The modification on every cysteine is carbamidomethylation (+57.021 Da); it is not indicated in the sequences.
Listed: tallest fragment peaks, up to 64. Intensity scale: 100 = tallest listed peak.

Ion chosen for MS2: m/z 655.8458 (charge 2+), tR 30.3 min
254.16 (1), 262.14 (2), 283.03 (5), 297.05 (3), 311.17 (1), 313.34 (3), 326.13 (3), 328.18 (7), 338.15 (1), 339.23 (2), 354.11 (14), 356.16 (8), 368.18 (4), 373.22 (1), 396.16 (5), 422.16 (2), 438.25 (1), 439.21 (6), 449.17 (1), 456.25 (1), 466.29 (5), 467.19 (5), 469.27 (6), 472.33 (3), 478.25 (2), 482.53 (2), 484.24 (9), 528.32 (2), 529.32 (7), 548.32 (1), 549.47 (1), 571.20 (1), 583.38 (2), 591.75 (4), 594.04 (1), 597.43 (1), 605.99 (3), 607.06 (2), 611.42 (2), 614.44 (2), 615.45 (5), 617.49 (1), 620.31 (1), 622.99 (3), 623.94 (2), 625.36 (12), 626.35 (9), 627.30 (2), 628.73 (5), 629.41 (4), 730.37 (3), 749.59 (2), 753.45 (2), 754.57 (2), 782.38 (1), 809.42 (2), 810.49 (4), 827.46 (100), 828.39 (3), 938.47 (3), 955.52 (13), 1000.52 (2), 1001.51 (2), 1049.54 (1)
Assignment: GAGGLQPSNGPISR
Confidence: very strong
Formula: C54H91N19O19
Share of listed intensity explained: 56%
Bond coverage: 5 of 13
Observed mass: 1309.677 Da
Residues whose order the peaks leave open: G1-L5, S8-N9, P11-R14
Annotated peaks: 328.18: a5+; 356.16: b5+; 466.29: b6-H2O+; 472.33: y4+; 478.25: y9++; 484.24: b6+; 529.32: y5+; 625.36: y6-H2O+; 730.37: y7+; 809.42: y8-H2O+; 810.49: y8-NH3+; 827.46: y8+; 828.39: y8+ 13C; 938.47: y9-NH3+; 955.52: y9+

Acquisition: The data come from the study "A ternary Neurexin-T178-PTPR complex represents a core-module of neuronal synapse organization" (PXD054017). The study covers Mus musculus and Rattus norvegicus. The sample: material: brain membrane fraction; treatment: affinity purification with anti-NRX1-3; method: Orbitrap Elite, CID top10. Peptides were generated by digestion with trypsin. The technique used to fragment the peptides was CID. Fragment masses are of low resolution, good to about 0.5 m/z.